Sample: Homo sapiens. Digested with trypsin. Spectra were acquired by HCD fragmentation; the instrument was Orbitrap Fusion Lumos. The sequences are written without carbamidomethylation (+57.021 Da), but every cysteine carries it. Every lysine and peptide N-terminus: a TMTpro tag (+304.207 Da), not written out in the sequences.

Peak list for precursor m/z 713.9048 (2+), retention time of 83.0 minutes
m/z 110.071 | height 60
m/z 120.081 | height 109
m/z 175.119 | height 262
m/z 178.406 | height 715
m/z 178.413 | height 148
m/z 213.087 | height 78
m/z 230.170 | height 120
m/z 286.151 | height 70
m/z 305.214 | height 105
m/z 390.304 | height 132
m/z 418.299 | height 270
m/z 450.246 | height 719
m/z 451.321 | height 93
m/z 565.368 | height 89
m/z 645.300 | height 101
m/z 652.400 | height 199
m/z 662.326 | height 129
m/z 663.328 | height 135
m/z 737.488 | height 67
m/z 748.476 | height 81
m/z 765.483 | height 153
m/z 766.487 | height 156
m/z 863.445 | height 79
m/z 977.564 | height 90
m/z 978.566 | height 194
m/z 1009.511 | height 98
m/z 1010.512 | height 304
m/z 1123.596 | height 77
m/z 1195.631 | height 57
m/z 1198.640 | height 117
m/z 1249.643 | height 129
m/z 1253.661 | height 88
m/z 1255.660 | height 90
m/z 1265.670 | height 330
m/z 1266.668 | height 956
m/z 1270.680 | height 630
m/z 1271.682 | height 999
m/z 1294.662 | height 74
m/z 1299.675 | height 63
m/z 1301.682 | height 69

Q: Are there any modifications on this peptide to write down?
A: No.

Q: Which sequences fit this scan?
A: LFSIPDFQR
Estimated probability: 0.99

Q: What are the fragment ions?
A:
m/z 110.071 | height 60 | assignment unknown
m/z 120.081 | height 109 | assignment imm F
m/z 175.119 | height 262 | assignment y1
m/z 178.406 | height 715 | assignment unknown
m/z 178.413 | height 148 | assignment unknown
m/z 213.087 | height 78 | assignment unknown
m/z 230.170 | height 120 | assignment unknown
m/z 286.151 | height 70 | assignment y2-NH3
m/z 305.214 | height 105 | assignment intact tag
m/z 390.304 | height 132 | assignment a1
m/z 418.299 | height 270 | assignment b1
m/z 450.246 | height 719 | assignment y3
m/z 451.321 | height 93 | assignment unknown
m/z 565.368 | height 89 | assignment b2
m/z 645.300 | height 101 | assignment y5-NH3
m/z 652.400 | height 199 | assignment b3
m/z 662.326 | height 129 | assignment y5
m/z 663.328 | height 135 | assignment unknown
m/z 737.488 | height 67 | assignment a4
m/z 748.476 | height 81 | assignment unknown
m/z 765.483 | height 153 | assignment b4
m/z 766.487 | height 156 | assignment unknown
m/z 863.445 | height 79 | assignment unknown
m/z 977.564 | height 90 | assignment b6
m/z 978.566 | height 194 | assignment unknown
m/z 1009.511 | height 98 | assignment y8
m/z 1010.512 | height 304 | assignment unknown
m/z 1123.596 | height 77 | assignment unknown
m/z 1195.631 | height 57 | assignment unknown
m/z 1198.640 | height 117 | assignment unknown
m/z 1249.643 | height 129 | assignment unknown
m/z 1253.661 | height 88 | assignment unknown
m/z 1255.660 | height 90 | assignment unknown
m/z 1265.670 | height 330 | assignment unknown
m/z 1266.668 | height 956 | assignment unknown
m/z 1270.680 | height 630 | assignment unknown
m/z 1271.682 | height 999 | assignment unknown
m/z 1294.662 | height 74 | assignment unknown
m/z 1299.675 | height 63 | assignment unknown
m/z 1301.682 | height 69 | assignment unknown

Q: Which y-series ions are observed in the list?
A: y1, y3, y5 and y8.

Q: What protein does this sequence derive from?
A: Ubiquitin carboxyl-terminal hydrolase 5 (USP5, P45974), residues 344 to 352.